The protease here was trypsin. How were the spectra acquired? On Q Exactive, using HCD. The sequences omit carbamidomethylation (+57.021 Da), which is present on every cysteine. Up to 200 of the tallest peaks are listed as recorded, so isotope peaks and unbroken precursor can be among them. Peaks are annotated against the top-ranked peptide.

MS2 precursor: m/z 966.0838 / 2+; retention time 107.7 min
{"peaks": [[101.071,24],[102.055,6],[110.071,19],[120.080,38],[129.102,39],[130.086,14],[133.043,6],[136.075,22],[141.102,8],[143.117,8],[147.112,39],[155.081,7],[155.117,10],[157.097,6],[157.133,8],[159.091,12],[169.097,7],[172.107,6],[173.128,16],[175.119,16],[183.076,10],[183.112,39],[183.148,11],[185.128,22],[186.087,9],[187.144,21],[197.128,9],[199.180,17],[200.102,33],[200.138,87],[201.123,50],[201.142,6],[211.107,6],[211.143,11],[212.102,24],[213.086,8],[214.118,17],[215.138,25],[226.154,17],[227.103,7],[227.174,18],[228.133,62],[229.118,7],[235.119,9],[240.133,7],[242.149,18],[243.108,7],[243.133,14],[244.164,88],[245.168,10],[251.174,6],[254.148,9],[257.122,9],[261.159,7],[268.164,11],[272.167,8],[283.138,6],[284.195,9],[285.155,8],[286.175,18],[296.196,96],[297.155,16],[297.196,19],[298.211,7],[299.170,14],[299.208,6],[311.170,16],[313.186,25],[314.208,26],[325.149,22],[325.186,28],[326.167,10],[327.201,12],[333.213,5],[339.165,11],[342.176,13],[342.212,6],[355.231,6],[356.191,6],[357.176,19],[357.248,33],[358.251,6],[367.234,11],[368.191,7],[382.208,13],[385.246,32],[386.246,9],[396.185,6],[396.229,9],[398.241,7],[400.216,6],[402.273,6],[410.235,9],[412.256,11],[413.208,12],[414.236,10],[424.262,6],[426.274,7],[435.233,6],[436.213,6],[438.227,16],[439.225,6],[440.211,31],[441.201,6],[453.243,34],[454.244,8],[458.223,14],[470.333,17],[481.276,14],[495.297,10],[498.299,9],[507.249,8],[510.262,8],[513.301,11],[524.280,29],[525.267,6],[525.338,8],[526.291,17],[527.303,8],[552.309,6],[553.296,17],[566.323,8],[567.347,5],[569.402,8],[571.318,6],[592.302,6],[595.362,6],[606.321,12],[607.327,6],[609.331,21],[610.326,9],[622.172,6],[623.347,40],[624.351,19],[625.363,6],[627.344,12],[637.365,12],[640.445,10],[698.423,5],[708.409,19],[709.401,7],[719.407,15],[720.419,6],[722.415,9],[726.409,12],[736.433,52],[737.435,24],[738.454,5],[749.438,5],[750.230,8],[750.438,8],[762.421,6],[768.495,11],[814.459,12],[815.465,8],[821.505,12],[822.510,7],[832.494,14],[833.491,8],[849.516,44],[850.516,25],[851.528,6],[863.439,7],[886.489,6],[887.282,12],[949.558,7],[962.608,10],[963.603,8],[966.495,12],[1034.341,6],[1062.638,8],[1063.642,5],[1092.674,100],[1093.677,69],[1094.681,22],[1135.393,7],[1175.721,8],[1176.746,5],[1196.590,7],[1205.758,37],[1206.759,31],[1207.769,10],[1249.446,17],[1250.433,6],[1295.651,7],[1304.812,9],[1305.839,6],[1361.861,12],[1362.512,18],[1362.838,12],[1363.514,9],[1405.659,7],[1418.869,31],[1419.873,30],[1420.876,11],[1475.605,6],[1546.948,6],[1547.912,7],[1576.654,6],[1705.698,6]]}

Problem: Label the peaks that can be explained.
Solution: immonium Q = 101.071, y1-H2O = 129.102, y1-NH3 = 130.086, y1 = 147.112, a2 = 173.128, b2-H2O = 183.112, b2 = 201.123, internal-GGV = 214.118, y2-H2O = 226.154, internal-QGG = 243.108, y2 = 244.164, y2 isotope = 245.168, internal-AQG = 257.122, internal-TIA-H2O = 268.164, internal-AVL = 284.195, internal-TIA = 286.175, b3-H2O = 296.196, b3-H2O isotope = 297.196, internal-QAV = 299.170, internal-IAQ = 313.186, b3 = 314.208, internal-LPN = 325.186, internal-GGVL = 327.201, internal-QGGV = 342.176, internal-NIQ = 356.191, y3 = 357.248, y3 isotope = 358.251, b4-H2O = 367.234, b4 = 385.246, b4 isotope = 386.246, internal-IQAV = 412.256, internal-TIAQ = 414.236, internal-PNIQ = 453.243, internal-PNIQ isotope = 454.244, y4 = 470.333, b5-H2O = 495.297, b5 = 513.301, internal-PNIQA = 524.280, b6-H2O = 552.309, b6-NH3 = 553.296, y5 = 569.402, b7-H2O = 609.331, internal-PNIQAV = 623.347, internal-PNIQAV isotope = 624.351, b7 = 627.344, y6 = 640.445, b8-H2O = 708.409, b8 = 726.409, y7 = 768.495, y10 = 1092.674, y10 isotope = 1093.677, y10 2nd isotope = 1094.681, y11 = 1205.758, y11 isotope = 1206.759, y11 2nd isotope = 1207.769, y13 = 1361.861, y14 = 1418.869, y14 isotope = 1419.873, y14 2nd isotope = 1420.876

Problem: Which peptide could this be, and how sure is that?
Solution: VTIAQGGVLPNIQAVLLPK, 99%

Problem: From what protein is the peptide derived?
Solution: Histone H2A type 1-A (H2AC1, Q96QV6, Homo sapiens), residues 101 to 119; number of other genes with the same peptide: 12.

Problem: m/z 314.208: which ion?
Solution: m/z 314.208 is due to b3, that is, the first 3 residues (VTI), charge 1+.

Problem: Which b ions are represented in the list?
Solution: b2, b3, b4, b5, b7 and b8.